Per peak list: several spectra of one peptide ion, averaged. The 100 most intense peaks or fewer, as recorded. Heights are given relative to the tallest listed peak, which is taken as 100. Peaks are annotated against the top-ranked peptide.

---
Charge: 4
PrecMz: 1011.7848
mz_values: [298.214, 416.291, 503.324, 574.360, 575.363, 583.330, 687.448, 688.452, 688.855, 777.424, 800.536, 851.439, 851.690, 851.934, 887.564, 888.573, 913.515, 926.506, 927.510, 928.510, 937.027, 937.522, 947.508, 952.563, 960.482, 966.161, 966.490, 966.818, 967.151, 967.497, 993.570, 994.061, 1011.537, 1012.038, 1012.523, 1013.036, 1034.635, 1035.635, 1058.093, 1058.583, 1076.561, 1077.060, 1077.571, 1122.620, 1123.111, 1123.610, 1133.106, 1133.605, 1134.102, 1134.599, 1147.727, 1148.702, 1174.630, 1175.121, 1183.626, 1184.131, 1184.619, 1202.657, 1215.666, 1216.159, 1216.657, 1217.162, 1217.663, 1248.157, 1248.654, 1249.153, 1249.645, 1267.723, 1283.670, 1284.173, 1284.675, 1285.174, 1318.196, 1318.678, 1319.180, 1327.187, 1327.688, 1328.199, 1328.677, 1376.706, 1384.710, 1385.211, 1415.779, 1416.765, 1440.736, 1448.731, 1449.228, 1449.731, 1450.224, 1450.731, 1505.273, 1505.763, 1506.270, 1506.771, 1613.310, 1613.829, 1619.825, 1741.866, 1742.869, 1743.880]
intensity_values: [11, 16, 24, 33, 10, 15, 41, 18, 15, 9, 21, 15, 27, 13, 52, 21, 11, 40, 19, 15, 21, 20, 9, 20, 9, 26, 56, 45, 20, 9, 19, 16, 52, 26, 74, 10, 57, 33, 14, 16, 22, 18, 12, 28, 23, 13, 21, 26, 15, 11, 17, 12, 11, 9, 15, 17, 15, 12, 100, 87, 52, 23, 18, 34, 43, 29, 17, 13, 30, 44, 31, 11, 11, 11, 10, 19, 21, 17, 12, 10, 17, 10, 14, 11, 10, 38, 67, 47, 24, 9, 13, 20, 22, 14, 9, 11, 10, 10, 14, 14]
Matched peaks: 416.291 y4+, 503.324 y5+, 574.360 y6+, 687.448 y7+, 800.536 y8+, 887.564 y9+, 1034.635 y10+, 1147.727 y11+, 777.424 b7+, 1202.657 b11+, 947.508 b17++, 1076.561 b19++, 1133.106 b20++, 1183.626 b21++, 1248.157 b22++, 1283.670 b23++, 1327.187 b24++, 1384.710 b25++, 966.490 b26+++, 1174.630 b21-H2O++, 1318.196 b24-H2O++, 1318.678 b24-NH3++, 1440.736 b26-NH3++, 298.214 int. LIA, 575.363 y6+ 13C, 688.452 y7+ 13C, 888.573 y9+ 13C, 966.818 b26+++ 13C, 967.151 b26+++ 13C2, 967.497 b26+++ 13C3, 1035.635 y10+ 13C, 1077.060 b19++ 13C, 1077.571 b19++ 13C2, 1133.605 b20++ 13C, 1134.102 b20++ 13C2, 1134.599 b20++ 13C3, 1175.121 b21-H2O++ 13C, 1184.131 b21++ 13C, 1184.619 b21++ 13C2, 1248.654 b22++ 13C, 1249.153 b22++ 13C2, 1249.645 b22++ 13C3, 1284.173 b23++ 13C, 1284.675 b23++ 13C2, 1285.174 b23++ 13C3, 1319.180 b24-NH3++ 13C, 1327.688 b24++ 13C, 1328.199 b24++ 13C2, 1385.211 b25++ 13C
Proposed peptide: GSLYVTRPSLQGYITTREELTEASN[+0.9840]ELFSLIASGVIK
Confidence: 0.99
Elemental formula: C180H291N45O60
From protein: Quinone oxidoreductase 1 (qorA, P28304)
Position in protein: 257-293
Species: Escherichia coli
Order taken from the database: G1-R7, P8-Q11, G12-R17, G34-K37

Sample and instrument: Biological source: Escherichia coli. Fragment ions were generated by HCD.